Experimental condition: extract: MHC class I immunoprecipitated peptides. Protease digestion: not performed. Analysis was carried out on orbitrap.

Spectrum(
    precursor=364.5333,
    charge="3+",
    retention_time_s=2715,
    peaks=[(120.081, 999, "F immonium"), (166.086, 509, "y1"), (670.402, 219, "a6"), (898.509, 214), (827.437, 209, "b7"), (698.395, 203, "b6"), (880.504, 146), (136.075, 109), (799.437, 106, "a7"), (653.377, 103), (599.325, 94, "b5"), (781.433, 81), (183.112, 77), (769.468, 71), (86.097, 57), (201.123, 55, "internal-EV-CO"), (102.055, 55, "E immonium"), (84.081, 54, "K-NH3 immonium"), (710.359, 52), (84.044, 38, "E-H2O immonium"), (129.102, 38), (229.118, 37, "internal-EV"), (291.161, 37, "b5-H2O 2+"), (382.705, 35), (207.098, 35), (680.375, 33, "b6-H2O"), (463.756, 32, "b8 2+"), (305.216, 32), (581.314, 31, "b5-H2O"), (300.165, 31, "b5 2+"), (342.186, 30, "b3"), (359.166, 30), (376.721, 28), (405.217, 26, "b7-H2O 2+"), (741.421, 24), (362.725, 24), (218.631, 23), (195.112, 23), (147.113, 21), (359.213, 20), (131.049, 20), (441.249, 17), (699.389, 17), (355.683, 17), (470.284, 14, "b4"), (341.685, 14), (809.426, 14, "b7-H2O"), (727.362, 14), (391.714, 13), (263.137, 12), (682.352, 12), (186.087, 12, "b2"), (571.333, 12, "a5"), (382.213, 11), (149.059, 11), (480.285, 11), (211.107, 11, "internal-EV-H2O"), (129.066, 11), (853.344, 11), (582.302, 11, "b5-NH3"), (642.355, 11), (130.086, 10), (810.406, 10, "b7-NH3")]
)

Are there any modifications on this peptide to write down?
Modifications to report: none.

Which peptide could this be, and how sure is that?
GQRKEVEVF
How sure: 0.99

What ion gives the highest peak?
Peak m/z 120.081 -> F immonium: the immonium ion of phenylalanine.

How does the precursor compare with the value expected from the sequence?
The deviation from the calculated m/z of 364.5330 is +0.9 ppm.

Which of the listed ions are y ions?
y1.